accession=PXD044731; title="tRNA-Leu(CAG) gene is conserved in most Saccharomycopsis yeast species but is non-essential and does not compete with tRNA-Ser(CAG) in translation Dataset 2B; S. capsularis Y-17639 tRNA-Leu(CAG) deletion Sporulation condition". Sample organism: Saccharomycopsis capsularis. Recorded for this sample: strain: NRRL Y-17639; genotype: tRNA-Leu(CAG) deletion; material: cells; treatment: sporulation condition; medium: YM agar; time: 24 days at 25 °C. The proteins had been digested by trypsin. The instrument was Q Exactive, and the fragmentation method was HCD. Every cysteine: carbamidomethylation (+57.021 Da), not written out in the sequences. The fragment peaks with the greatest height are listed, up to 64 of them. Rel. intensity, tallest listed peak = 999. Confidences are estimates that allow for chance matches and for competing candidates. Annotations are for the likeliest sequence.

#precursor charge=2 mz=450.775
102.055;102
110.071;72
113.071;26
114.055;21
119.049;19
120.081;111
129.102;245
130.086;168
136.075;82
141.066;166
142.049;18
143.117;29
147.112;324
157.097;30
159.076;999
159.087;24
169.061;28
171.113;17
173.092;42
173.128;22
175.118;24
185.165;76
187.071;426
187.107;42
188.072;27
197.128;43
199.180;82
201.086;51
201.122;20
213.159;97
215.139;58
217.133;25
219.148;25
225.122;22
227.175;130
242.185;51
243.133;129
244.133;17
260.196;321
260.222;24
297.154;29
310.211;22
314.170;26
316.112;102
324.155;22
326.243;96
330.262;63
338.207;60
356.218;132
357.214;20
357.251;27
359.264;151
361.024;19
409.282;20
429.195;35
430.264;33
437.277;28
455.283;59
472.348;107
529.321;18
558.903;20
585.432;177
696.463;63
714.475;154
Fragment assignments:
* 102.055 = immonium E
* 129.102 = y(1)-H2O
* 130.086 = y(1)-NH3
* 147.112 = y(1)
* 159.076 = a(2)
* 169.061 = b(2)-H2O
* 173.092 = internal-AE-CO
* 185.165 = internal-LV-CO
* 187.071 = b(2)
* 188.072 = b(2) 13C
* 199.180 = internal-LL-CO
* 201.086 = internal-AE
* 213.159 = internal-LV
* 215.139 = internal-EL-CO
* 225.122 = internal-EL-H2O
* 227.175 = internal-LL
* 242.185 = y(2)-H2O
* 243.133 = internal-EL
* 260.196 = y(2)
* 314.170 = internal-AEL
* 316.112 = b(3)
* 326.243 = internal-LLV
* 338.207 = internal-ELL-H2O
* 356.218 = internal-ELL
* 359.264 = y(3)
* 429.195 = b(4)
* 455.283 = internal-ELLV
* 472.348 = y(4)
* 585.432 = y(5)
* 696.463 = y(6)-H2O
* 714.475 = y(6)
Putative peptide: DAELLVLK (prob. 0.99)
Mods: none; Chemical formula: C41H73N9O13; Monoisotopic mass: 899.5328 Da; Neutral mass: 899.535 Da; Order taken from the database: D1-A2